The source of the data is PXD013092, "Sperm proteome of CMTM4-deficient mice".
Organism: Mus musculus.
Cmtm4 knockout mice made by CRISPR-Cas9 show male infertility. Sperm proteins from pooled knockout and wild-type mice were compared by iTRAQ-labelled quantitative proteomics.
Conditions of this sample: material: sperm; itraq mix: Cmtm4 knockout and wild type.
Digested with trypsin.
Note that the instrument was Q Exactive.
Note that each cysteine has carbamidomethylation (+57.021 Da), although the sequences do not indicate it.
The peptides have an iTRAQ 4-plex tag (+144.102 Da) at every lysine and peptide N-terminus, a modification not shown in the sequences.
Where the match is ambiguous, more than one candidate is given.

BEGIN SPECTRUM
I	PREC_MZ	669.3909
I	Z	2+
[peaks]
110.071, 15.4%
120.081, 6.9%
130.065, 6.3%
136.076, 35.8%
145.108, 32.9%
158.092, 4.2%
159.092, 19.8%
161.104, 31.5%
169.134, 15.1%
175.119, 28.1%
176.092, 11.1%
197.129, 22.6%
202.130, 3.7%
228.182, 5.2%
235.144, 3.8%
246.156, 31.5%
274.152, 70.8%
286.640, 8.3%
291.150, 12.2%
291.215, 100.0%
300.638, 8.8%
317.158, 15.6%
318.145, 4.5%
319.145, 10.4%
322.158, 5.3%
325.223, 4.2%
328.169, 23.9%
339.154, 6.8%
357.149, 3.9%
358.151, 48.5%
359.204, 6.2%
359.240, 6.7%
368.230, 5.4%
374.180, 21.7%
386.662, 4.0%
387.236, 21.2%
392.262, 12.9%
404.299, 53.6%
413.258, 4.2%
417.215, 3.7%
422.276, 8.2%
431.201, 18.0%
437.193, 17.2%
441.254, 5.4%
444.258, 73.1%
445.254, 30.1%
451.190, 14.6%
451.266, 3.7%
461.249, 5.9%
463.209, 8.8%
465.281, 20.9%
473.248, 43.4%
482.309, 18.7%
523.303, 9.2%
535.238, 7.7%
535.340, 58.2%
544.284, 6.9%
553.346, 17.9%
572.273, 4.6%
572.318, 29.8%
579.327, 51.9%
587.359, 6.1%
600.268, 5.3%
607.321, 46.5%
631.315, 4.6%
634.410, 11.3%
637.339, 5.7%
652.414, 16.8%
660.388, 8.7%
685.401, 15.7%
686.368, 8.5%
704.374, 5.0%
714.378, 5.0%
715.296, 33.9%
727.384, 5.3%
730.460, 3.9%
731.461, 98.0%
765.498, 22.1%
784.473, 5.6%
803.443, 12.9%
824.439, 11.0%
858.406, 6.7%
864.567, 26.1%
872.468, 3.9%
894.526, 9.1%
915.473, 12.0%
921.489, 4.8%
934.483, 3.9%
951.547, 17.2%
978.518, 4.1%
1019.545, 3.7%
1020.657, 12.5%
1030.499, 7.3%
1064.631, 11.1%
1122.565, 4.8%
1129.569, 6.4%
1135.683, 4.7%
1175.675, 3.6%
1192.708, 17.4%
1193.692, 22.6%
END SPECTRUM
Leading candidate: EIGYPVMIK 99%
Mass error: +0.3 ppm | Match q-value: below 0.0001 | From protein: Propionyl-CoA carboxylase alpha chain, mitochondrial (Pcca, Q91ZA3) | Species: Mus musculus
Peak identities: 291.215 = y1 | 404.299 = y2 | 535.340 = y3 | 634.410 = y4 | 731.461 = y5 | 894.526 = y6 | 951.547 = y7 | 1064.631 = y8 | 274.152 = b1 | 387.236 = b2 | 444.258 = b3 | 607.321 = b4 | 704.374 = b5 | 803.443 = b6 | 934.483 = b7 | 686.368 = b5-H2O | 246.156 = a1 | 359.240 = a2 | 579.327 = a4 | 660.388 = p-H2O++ | 169.134 = internal PV-CO | 197.129 = internal PV | 318.145 = internal GYP | 328.169 = internal PVM | 417.215 = internal GYPV | 441.254 = internal PVMI | 136.076 = immonium Y | 145.108 = cleaved tag